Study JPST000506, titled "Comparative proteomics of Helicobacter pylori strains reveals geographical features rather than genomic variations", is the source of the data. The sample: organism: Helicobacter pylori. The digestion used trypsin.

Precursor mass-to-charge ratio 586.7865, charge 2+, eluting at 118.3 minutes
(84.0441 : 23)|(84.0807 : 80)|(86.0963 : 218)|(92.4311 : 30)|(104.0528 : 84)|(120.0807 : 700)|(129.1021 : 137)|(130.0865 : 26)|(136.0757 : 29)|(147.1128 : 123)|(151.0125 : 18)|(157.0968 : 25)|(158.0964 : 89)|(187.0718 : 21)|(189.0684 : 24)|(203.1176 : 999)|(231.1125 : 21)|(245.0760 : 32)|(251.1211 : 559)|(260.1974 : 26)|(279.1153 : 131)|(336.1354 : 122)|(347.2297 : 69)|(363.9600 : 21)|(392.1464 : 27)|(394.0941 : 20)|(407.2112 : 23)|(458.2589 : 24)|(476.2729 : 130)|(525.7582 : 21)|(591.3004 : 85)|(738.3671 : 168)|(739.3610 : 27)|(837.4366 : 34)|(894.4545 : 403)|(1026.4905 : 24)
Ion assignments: 84.0441 -> imm. E-18; 84.0807 -> imm. K-17; 86.0963 -> imm. L/I; 104.0528 -> imm. M; 120.0807 -> imm. F; 129.1021 -> y1-18; 130.0865 -> y1-17; 147.1128 -> y1; 157.0968 -> internal GV; 189.0684 -> internal MG; 245.0760 -> internal DE; 251.1211 -> a2; 260.1974 -> y2; 279.1153 -> b2; 336.1354 -> b3; 347.2297 -> y3; 392.1464 -> internal FDE; 458.2589 -> y4-18; 476.2729 -> y4; 591.3004 -> y5; 738.3671 -> y6; 837.4366 -> y7; 894.4545 -> y8
Interpretation: FMGVFDESLK
Posterior probability: 0.99
Lower-ranked matches: none in contention
Modifications: none
Molecular formula: C54H81N11O16S
Calculated monoisotopic mass: 1171.5583 Da
Bonds covered: 8 of 9
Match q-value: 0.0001
Stretches of unproven order: F1-M2